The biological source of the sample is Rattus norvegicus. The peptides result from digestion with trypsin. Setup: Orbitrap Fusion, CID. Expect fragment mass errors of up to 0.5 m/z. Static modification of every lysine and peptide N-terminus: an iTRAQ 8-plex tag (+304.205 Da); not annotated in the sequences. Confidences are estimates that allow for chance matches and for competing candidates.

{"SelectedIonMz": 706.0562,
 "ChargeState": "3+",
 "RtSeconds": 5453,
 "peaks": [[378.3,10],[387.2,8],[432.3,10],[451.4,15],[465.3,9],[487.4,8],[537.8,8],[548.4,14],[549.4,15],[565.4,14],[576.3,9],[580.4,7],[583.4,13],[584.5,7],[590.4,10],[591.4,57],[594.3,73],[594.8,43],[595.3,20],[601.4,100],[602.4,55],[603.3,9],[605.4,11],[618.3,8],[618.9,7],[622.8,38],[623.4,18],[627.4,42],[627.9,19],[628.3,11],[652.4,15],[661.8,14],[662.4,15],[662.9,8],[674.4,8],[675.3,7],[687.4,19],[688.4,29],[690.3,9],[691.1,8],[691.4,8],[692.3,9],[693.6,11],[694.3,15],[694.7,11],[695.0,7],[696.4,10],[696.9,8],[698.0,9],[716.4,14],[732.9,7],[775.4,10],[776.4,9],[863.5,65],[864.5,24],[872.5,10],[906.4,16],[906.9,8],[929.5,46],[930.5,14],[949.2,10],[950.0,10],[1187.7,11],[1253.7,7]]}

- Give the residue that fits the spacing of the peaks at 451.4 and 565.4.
  Observed 114.0, residue mass 114.0, matched to asparagine (N).

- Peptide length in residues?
  14 residues long.

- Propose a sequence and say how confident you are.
  1) GQILM(+15.99)PNIGYGSNK (confidence 99%)

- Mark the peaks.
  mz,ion
451.4,y1
465.3,y6++
537.8,b7++
548.4,y2-NH3
565.4,y2
594.3,b8++
622.8,b9++
627.4,y9++
652.4,y3
716.4,b4
732.9,b11++
863.5,b5
864.5,b5 13C
872.5,y5
929.5,y6
930.5,y6 13C
1187.7,b8
1253.7,y9

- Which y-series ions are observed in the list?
  y1, y2, y3, y5, y6 and y9.

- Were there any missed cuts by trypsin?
  No.

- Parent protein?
  Large ribosomal subunit protein eL32 (Rpl32, P62912), residues 51 to 64 (shared; other genes: 3).